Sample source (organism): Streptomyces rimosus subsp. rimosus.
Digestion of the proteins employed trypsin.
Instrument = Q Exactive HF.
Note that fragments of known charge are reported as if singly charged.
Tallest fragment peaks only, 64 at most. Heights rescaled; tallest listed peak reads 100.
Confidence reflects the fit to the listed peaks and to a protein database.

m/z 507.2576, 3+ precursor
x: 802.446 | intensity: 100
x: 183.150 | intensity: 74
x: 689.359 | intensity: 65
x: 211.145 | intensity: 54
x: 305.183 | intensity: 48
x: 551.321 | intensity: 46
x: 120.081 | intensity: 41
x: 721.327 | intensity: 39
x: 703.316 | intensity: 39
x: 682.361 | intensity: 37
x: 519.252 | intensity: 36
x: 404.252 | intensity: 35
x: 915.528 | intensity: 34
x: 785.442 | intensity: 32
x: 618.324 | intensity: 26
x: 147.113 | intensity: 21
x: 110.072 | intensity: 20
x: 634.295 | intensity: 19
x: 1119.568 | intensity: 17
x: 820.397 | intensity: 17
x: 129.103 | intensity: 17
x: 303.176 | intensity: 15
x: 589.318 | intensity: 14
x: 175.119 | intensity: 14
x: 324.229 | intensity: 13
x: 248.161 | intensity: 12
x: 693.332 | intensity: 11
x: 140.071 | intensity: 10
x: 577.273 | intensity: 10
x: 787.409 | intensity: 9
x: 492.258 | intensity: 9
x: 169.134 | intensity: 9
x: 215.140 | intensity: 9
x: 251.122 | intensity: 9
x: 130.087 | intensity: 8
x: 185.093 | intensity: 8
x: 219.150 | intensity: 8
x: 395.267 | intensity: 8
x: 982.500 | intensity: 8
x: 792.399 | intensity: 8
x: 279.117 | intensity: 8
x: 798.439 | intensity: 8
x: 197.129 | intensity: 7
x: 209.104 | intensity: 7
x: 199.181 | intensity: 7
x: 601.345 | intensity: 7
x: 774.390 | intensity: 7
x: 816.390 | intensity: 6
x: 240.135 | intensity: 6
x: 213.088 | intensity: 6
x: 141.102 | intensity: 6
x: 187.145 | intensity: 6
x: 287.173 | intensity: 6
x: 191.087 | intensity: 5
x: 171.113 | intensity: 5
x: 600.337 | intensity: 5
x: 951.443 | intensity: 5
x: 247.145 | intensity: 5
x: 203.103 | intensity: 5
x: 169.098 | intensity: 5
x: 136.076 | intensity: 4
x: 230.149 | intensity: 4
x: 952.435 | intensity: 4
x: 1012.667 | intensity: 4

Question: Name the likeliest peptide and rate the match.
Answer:
- ETVAHGGSVMFVGTK [near certain]

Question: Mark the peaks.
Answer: {"305.183": "y3", "551.321": "y5", "120.081": "Imm-F", "721.327": "b8-H2O", "682.361": "y6", "404.252": "y4", "147.113": "y1", "110.072": "Imm-H", "634.295": "b7-H2O", "1119.568": "y11", "820.397": "b9-H2O", "129.103": "y1-H2O", "248.161": "y2", "577.273": "b6-H2O", "130.087": "y1-NH3", "982.500": "y10", "213.088": "b2-H2O", "287.173": "y3-H2O", "951.443": "b10-H2O", "203.103": "a2", "230.149": "y2-H2O"}

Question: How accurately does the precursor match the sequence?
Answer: With a calculated m/z of 507.2573, the error comes to +0.6 ppm.